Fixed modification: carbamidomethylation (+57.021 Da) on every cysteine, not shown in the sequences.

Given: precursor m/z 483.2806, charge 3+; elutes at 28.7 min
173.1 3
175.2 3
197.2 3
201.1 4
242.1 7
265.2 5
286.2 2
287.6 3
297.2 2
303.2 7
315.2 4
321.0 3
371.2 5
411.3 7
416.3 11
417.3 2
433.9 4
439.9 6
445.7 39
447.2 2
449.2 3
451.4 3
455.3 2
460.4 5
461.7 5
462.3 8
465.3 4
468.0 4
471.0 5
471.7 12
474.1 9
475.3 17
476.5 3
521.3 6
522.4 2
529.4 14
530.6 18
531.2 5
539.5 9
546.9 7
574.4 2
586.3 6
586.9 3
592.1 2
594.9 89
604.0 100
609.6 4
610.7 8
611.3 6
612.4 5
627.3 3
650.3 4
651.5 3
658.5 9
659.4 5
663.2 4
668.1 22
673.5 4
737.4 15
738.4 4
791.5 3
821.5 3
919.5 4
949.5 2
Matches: {"LKEQGAYEIIKR": "99%"}
Modifications: none
Formula: C65H110N18O19
Calculated monoisotopic mass: 1446.8195 Da
Cleavages seen: 10 of 11
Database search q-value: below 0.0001
Protein: Porphobilinogen deaminase (hemC, A6QHK4)
Organism: Staphylococcus aureus
Neutral mass: 1446.820 Da
Stretches of unproven order: G5-A6
Fragment assignments: 175.2 y1, 303.2 y2, 416.3 y3, 529.4 y4, 658.5 y5, 821.5 y6, 411.3 y6^2+, 949.5 y8, 475.3 y8^2+, 539.5 y9^2+, 604.0 y10^2+, 668.1 y11^2+, 445.7 y11^3+, 242.1 b2, 371.2 b3, 627.3 b6, 919.5 b8, 286.2 y2-17, 594.9 y10-18^2+, 530.6 y9-18^2+ or y9-17^2+, 417.3 y3 isotope, 659.4 y5 isotope

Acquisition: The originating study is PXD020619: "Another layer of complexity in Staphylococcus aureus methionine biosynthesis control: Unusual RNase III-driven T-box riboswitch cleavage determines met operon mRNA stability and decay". Source species: Staphylococcus aureus subsp. aureus str. Newman. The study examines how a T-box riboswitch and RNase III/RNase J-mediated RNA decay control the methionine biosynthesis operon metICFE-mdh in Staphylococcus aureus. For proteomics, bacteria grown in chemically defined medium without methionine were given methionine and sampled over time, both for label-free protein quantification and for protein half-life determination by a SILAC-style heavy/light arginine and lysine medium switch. The digestion used trypsin. Precursor fragmentation: CID. Fragments were measured at unit resolution, so match them within 0.5 m/z.